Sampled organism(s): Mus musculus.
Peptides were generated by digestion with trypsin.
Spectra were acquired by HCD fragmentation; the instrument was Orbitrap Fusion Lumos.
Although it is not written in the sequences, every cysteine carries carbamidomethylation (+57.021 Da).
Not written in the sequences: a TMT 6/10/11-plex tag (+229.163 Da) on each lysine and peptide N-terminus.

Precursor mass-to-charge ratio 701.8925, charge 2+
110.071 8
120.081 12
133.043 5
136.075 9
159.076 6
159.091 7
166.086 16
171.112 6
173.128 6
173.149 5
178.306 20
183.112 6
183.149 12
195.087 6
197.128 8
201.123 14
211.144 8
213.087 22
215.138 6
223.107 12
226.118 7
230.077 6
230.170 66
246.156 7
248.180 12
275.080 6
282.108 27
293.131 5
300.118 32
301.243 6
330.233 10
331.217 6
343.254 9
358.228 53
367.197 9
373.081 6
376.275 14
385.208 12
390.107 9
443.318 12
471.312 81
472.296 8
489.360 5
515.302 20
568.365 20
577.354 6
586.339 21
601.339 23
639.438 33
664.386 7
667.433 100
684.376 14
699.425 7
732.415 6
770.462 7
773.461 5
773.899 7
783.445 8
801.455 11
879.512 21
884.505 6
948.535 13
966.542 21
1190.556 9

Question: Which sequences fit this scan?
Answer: QLPVPDSITGF (secure)

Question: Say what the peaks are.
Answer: y1 166.09, y2 223.11, b1 358.23, b2 471.31, b3 568.37, b4 667.43, b6 879.51, b7 966.54, b7-18 948.54, a1 330.23, a2 443.32, a4 639.44, internal PDS-18 282.11, internal PDS 300.12, imm. F 120.08, cleaved tag 230.17

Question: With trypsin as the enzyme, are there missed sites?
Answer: No site was missed.